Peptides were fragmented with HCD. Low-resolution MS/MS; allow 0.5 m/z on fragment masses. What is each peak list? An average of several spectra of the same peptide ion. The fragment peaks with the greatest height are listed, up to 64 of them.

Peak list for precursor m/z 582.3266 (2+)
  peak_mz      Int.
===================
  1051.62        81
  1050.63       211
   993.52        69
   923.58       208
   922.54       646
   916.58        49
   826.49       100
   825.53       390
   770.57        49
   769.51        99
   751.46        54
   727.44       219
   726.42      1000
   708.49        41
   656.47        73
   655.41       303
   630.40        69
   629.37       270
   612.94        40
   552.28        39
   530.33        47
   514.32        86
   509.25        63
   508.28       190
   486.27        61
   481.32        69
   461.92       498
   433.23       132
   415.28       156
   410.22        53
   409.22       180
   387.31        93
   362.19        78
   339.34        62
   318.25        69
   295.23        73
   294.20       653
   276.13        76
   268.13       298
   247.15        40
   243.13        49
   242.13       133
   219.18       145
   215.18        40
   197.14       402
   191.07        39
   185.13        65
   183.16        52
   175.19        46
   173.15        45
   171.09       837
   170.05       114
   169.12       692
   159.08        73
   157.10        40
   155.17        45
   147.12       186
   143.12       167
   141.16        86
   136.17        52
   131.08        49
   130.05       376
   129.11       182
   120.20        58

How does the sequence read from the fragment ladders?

The 2+ precursor at m/z 582.3266 corresponds to a neutral mass of 1162.639 Da.

y ladder as read from the C-terminus, with water plus a proton (19.018) as the base:
y1 147.12: +128.10 = K/Q
y2 294.20: +147.08 = F
y3 409.22: +115.02 = D
y4 508.28: +99.06 = V
y5 655.41: +147.13 = F
y6 726.42: +71.01 = A
y7 825.53: +99.11 = V
y8 922.54: +97.01 = P
y9 993.52: +70.98 = A
y10 1050.63: +57.11 = G
End of the y ladder to MH+: 113.02 = L/I

For the b series, read from the N-terminus and start from a proton (1.007):
b2 171.09: +170.08 = a gap that may be A + V, or G + L/I (this step gives no order)
b3 242.13: +71.04 = A
b4 339.34: +97.21 = P

Spectrum assigned to LGAPVAFVDFK (calc. 1162.639 Da). Caveat: nothing in these steps tells L from I or K from Q.

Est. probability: 99%
Assignments: 147.12 (y1 +K), 294.20 (y2 +F), 409.22 (y3 +D), 508.28 (y4 +V), 655.41 (y5 +F), 726.42 (y6 +A), 825.53 (y7 +V), 922.54 (y8 +P), 461.92 (y8++), 993.52 (y9 +A), 1050.63 (y10 +G), 171.09 (b2 +LG), 242.13 (b3 +A), 339.34 (b4 +P), 129.11 (y1-H2O), 276.13 (y2-H2O), 708.49 (y6-H2O), 143.12 (a2), 481.32 (a6), 120.20 (imm. F), 410.22 (y3 iso1), 727.44 (y6 iso1), 826.49 (y7 iso1), 923.58 (y8 iso1), 1051.62 (y10 iso1)